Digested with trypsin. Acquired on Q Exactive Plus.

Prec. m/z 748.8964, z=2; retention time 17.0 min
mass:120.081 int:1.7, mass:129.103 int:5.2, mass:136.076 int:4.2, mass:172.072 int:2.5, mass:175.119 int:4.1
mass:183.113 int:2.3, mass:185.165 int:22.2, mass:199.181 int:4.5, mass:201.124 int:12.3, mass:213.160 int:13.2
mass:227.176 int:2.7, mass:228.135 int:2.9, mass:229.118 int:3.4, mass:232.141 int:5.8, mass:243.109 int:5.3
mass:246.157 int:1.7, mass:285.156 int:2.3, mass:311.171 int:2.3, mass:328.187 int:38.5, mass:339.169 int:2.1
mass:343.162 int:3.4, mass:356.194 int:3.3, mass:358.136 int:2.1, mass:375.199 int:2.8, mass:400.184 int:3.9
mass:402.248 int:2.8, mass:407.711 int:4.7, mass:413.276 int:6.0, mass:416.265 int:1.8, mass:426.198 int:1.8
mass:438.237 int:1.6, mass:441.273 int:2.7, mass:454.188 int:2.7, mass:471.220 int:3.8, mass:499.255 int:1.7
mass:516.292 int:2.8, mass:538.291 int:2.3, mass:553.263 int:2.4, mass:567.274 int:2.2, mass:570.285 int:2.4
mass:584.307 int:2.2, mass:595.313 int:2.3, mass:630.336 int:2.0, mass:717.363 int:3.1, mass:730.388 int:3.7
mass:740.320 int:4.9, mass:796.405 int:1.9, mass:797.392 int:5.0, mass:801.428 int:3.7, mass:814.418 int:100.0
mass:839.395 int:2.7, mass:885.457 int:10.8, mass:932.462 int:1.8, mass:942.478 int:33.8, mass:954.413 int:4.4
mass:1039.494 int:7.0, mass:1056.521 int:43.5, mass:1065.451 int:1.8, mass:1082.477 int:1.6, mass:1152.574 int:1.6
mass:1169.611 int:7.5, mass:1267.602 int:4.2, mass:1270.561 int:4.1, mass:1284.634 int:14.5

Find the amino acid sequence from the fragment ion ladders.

For the precursor at m/z 748.8964 in charge state 2+, the neutral mass is 1495.778 Da.

The y ladder begins at 19.018 (water plus a proton) and is read from the C-terminus:
y1 175.119: +156.101 = R
y2 232.141: +57.022 = G
y4 402.248: +170.107 = a gap consistent with A + V, or G + L/I
y5 516.292: +114.044 = N
y6 630.336: +114.044 = N
y7 717.363: +87.027 = S
y8 814.418: +97.055 = P
y9 885.457: +71.039 = A
y10 942.478: +57.021 = G
y11 1056.521: +114.043 = N
y12 1169.611: +113.090 = L/I
y13 1284.634: +115.023 = D
Subtracting the last y ion from MH+: 212.15 = a gap consistent with L/I + V

With a proton (1.007) as the starting point, the b ladder from the N-terminus reads:
b2 213.160: +212.153 = a gap consistent with L/I + V
b3 328.187: +115.027 = D
b4 441.273: +113.086 = L/I
b 1152.574: +711.301 = a gap, not read here
Subtracting water and the last b ion from MH+: 326.20 = a gap, not read here

Between the cleavages of b 1152.574 and y 402.248, by the precursor mass: 57.03 = G
Between the cleavages of b 1152.574 and y 232.141, by the precursor mass: 113.08 = L/I

Together the steps give <212.153>DLNGAPSNNGLGR, with each open stretch written as its mass. L is written for L/I.

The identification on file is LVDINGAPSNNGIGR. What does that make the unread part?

- LV: calculated 212.152, observed 212.153
The peptide's calculated mass is 1495.774 Da.

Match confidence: firm, 99%
What each peak is: y8 = 814.418, y11 = 1056.521, b3 = 328.187, y10 = 942.478, a2 = 185.165, y13 = 1284.634, b2 = 213.160, internal DI-CO = 201.124, y9 = 885.457, y12 = 1169.611, y11-NH3 = 1039.494, a4 = 413.276, y2 = 232.141, internal NGA = 243.109, y8-NH3 = 797.392, y8²⁺ = 407.711, y13-NH3 = 1267.602, y1 = 175.119, internal DING = 400.184, internal DIN = 343.162, internal DI = 229.118, internal INGA = 356.194, y7 = 717.363, internal IN = 228.135, y5 = 516.292, y4 = 402.248, b4 = 441.273, internal NG = 172.072, b5-NH3 = 538.291, b6-NH3 = 595.313, internal ING = 285.156, y6 = 630.336, y8-H2O = 796.405, b12 = 1152.574
Probable co-eluting peptide: LLTSQDVSYDEAR (2+), giving b2 = 227.176, y2 = 246.157, y3 = 375.199, y6 = 740.320, y7 = 839.395, y8 = 954.413, y9 = 1082.477, y11 = 1270.561